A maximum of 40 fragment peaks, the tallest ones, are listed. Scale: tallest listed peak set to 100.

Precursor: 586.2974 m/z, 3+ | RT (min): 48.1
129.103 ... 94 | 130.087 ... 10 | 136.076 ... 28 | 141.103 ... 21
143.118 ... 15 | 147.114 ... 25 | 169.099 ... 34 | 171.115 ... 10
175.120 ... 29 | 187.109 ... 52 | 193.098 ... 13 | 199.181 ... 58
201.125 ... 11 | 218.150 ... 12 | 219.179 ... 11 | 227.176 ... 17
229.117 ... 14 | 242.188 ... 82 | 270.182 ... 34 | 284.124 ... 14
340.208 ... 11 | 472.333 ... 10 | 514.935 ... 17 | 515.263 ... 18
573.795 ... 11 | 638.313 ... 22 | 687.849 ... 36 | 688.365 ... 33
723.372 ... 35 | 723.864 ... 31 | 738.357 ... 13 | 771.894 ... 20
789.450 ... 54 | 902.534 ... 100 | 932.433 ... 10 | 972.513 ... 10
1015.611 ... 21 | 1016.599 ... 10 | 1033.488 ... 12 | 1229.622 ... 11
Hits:
1. DVPAVEITH(cam)TFWER | 0.90
PTMs: carbamidomethylation on H9 | Monoisotopic mass: 1755.8580 Da | Intensity explained: 24% | Backbone bonds with an ion: 9 of 13 | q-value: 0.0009 | Species: Homo sapiens | Neutral mass: 1755.870 Da
Peak identities: 187.109 (a2), 687.849 (y10^2), 723.372 (y11^2), 175.120 (y1), 638.313 (y9^2), 771.894 (y12^2), 514.935 (y12^3), 738.357 (y5), 1033.488 (y7), 573.795 (y8^2), 932.433 (y6)

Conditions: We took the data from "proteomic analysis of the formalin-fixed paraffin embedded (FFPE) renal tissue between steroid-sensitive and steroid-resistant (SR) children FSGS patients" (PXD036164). Taxon: Homo sapiens. Proteins were digested with trypsin. Precursors were fragmented using HCD; instrument: Q Exactive HF.